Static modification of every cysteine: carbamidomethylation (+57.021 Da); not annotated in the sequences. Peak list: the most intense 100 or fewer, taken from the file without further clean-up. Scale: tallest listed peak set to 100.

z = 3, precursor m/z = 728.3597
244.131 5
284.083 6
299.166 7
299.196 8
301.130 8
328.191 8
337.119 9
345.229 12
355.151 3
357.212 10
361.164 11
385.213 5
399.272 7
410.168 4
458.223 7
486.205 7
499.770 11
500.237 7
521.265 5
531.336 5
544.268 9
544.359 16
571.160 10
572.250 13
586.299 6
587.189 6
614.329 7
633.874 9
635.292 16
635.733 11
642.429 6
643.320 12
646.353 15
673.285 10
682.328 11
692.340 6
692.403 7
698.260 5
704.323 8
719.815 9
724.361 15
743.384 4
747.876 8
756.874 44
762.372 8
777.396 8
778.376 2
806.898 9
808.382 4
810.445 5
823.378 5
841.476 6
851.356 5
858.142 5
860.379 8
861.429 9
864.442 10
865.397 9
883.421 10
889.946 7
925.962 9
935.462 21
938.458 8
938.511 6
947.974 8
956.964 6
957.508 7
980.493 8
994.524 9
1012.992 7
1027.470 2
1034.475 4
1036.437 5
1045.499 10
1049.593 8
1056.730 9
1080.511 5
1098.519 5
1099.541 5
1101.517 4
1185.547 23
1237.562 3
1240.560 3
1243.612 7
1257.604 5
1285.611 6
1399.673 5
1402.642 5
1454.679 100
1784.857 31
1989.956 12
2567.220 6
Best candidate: GTLQGDVIDVSYGTMDDLKR 90%
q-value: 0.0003 | Protein match: N-acetylated alpha-linked acidic dipeptidase-like 2 (Naaladl2, A0A0N4SUJ3) | Position in protein: 270-289 | Organism: Mus musculus | Neutral mass: 2182.057 Da
Assigned peaks:
m/z 756.87: y13 2+
m/z 1185.55: y10
m/z 935.46: y8
m/z 646.35: y5
m/z 357.21: internal-DLK
m/z 883.42: y16-H2O 2+
m/z 861.43: y7-NH3
m/z 980.49: b10-H2O
m/z 747.88: y13-H2O 2+
m/z 777.40: y6
m/z 399.27: y3-NH3
m/z 1012.99: y18 2+
m/z 1098.52: y9
m/z 1080.51: y9-H2O
m/z 1399.67: y12

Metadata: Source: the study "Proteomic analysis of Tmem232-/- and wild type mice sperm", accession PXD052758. The sample comes from Mus musculus. Sample details: material: sperm from caudal epididymis; time: 8 weeks old; multiplexed genotypes: Tmem232 knockout and wild type. The proteins had been digested by trypsin. Spectra were acquired on timsTOF Pro. Fragment peaks have been charge-reduced to 1+ wherever their charge could be determined.